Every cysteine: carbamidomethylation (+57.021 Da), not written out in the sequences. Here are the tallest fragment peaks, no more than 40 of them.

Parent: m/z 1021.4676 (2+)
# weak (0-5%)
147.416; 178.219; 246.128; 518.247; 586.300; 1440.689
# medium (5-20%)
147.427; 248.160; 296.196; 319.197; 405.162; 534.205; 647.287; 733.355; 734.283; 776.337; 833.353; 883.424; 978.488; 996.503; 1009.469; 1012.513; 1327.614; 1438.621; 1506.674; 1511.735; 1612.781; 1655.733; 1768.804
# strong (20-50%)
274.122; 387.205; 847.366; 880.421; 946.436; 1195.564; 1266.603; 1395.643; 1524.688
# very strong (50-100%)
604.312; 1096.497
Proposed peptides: {"LCLMEEAVSEFEPGMATK": "confident"}
Mods: only the fixed ones; Chemical formula: C87H140N20O30S3; Theoretical neutral mass: 2040.9206 Da; Mass error: +0.0 ppm; Matched intensity: 84%; Bond coverage: 13 of 17
Fragment matches:
ion	m/z
a2	246.128
y2	248.160
b2	274.122
y3	319.197
b3	387.205
int. CLM	405.162
b4	518.247
int. CLME	534.205
y6-H2O	586.300
y6	604.312
b5	647.287
y7	733.355
b6	776.337
b7	847.366
y8	880.421
b8	946.436
y9	1009.469
y10	1096.497
y11	1195.564
y12	1266.603
y13	1395.643
b12	1438.621
y14-H2O	1506.674
y14	1524.688
y15	1655.733
y16	1768.804

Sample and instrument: Recorded for this sample: run type: standard. The spectra were recorded with HCD fragmentation. No biological sample was used; the peptides were synthesised.